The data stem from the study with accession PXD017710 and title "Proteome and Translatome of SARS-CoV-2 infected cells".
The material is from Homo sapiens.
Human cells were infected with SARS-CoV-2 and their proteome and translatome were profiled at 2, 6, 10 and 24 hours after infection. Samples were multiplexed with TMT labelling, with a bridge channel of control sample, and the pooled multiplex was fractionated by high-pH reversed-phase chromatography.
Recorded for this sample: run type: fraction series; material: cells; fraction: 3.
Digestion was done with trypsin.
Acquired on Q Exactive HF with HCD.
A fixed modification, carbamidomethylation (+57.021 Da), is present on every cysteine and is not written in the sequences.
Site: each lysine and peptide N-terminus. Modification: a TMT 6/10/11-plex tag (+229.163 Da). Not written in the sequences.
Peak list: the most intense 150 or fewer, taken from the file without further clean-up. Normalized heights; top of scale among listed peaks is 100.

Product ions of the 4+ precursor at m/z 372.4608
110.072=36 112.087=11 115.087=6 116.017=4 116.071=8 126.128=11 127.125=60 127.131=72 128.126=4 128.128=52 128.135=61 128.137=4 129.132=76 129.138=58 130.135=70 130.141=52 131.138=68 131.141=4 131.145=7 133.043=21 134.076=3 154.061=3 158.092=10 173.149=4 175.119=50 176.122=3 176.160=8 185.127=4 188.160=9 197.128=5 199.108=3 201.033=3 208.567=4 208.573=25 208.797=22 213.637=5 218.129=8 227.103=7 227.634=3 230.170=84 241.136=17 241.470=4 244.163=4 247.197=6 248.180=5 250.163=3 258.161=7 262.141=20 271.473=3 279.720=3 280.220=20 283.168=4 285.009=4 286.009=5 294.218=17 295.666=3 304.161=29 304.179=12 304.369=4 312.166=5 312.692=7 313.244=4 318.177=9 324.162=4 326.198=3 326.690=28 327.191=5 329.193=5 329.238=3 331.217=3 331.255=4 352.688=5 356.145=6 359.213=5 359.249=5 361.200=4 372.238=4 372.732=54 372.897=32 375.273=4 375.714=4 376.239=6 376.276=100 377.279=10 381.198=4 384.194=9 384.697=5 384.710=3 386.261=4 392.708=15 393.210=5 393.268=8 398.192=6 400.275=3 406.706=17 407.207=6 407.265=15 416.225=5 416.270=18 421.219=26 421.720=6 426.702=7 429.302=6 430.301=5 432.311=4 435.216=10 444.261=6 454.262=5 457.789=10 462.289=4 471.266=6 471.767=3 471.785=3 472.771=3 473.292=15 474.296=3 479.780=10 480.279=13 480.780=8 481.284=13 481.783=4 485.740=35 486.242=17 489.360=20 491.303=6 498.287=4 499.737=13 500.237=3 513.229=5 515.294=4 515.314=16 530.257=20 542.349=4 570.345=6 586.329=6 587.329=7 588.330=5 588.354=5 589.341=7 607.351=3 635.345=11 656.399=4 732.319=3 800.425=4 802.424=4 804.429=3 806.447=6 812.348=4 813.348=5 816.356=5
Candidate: ERHCGELK (high)
PTMs: only the fixed ones; Theoretical neutral mass: 1485.8128 Da; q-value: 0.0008; Protein's organism: Homo sapiens; Residues the ladder does not order: none
Annotated peaks: 110.072 [Imm-H], 112.087 [Imm-R-NH3], 126.128 [tag reporter], 127.125 [tag reporter], 127.131 [tag reporter], 128.126 [tag reporter], 128.128 [tag reporter], 128.135 [tag reporter], 128.137 [tag reporter], 129.132 [tag reporter], 129.138 [tag reporter], 130.135 [tag reporter], 130.141 [tag reporter], 131.138 [tag reporter], 131.141 [tag reporter], 131.145 [tag reporter], 133.043 [Imm-C(cam)], 218.129 [b3^3], 230.170 [cleaved tag], 258.161 [b2^2], 271.473 [b4^3], 318.177 [b3-NH3^2], 326.690 [b3^2], 327.191 [b3^2 M+1], 331.217 [a1], 359.213 [b1], 359.249 [y1-NH3], 376.276 [y1], 377.279 [y1 M+1], 398.192 [b4-NH3^2], 406.706 [b4^2], 407.207 [b4^2 M+1], 426.702 [b5-NH3^2], 435.216 [b5^2], 489.360 [y2], 498.287 [b2-NH3], 499.737 [b6^2], 500.237 [b6^2 M+1], 515.314 [b2], 635.345 [b3-NH3]